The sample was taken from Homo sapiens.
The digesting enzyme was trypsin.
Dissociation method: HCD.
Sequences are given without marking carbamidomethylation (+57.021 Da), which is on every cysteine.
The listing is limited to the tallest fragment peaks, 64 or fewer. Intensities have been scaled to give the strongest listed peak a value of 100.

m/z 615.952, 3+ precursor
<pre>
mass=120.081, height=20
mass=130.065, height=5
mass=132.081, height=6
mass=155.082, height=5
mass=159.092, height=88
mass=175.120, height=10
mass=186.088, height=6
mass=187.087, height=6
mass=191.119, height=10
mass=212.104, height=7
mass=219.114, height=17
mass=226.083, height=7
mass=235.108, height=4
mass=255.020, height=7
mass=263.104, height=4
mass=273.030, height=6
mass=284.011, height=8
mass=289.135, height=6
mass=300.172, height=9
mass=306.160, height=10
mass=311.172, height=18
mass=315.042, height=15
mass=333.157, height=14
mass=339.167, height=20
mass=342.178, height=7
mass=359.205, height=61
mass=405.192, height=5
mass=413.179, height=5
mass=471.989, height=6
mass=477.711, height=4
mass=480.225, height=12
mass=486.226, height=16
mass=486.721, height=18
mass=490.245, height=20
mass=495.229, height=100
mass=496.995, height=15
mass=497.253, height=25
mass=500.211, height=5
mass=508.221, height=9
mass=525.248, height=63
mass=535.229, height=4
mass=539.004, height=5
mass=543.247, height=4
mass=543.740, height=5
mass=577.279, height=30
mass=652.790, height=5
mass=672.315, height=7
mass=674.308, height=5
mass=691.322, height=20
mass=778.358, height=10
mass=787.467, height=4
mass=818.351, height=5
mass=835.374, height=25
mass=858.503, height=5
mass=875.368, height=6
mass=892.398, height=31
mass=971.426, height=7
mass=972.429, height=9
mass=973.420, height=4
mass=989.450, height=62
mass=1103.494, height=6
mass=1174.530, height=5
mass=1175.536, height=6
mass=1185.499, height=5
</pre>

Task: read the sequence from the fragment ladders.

The 3+ precursor at m/z 615.952 corresponds to a neutral mass of 1844.834 Da.

We read the y series from the C-terminus, starting from water plus a proton (19.018):
y1 175.120: +156.102 = R
y3 359.205: +184.085 = tentatively P + S, order unknown
y4 490.245: +131.040 = M
y5 577.279: +87.034 = S
y6 691.322: +114.043 = N
y7 778.358: +87.036 = S
y8 835.374: +57.016 = G
y9 892.398: +57.024 = G
y10 989.450: +97.052 = P
y11 1103.494: +114.044 = N
y12 1174.530: +71.036 = A
Gap between the last y ion and the whole peptide (MH+): 671.31 = a gap, not read here

b series (read from the N-terminus; start 1.007, a proton):
b 226.083: +225.076 = a gap, not read here
b 339.167: +113.084 = L/I
b 525.248: +186.081 = W
b 672.315: +147.067 = F

Sequence with mass gaps: {225.076}LWFANPGGSNSM{184.085}R. L = Leu or Ile.

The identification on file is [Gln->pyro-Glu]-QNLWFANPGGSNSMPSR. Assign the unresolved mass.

225.076 Da is [Gln->pyro-Glu]-QN, whose residues add up to 225.075.
184.085 Da is PS, whose residues add up to 184.085.
The whole peptide comes to 1844.826 Da, against 1844.834 measured.

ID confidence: 0.99
Peak labels:
495.229,y10²⁺
159.092,Imm-W
525.248,b4
989.450,y10
359.205,y3
892.398,y9
577.279,y5
835.374,y8
497.253,a4
339.167,b3
490.245,y4
691.322,y6
120.081,Imm-F
486.721,y10-NH3²⁺
311.172,a3
219.114,internal FA
486.226,y10-H2O²⁺
333.157,internal FAN
175.120,y1
778.358,y7
191.119,internal FA-CO
300.172,internal LW
972.429,y10-NH3
508.221,b4-NH3
212.104,internal NP
226.083,b2
672.315,b5
342.178,y3-NH3
875.368,y9-NH3
186.088,internal AN
1103.494,y11
1175.536,y12 M+1
1174.530,y12
652.790,y13-NH3²⁺
413.179,internal PGGSN
155.082,internal PG
500.211,internal PGGSNS
405.192,internal WFA
543.740,y11-NH3²⁺
818.351,y8-NH3
543.247,y11-H2O²⁺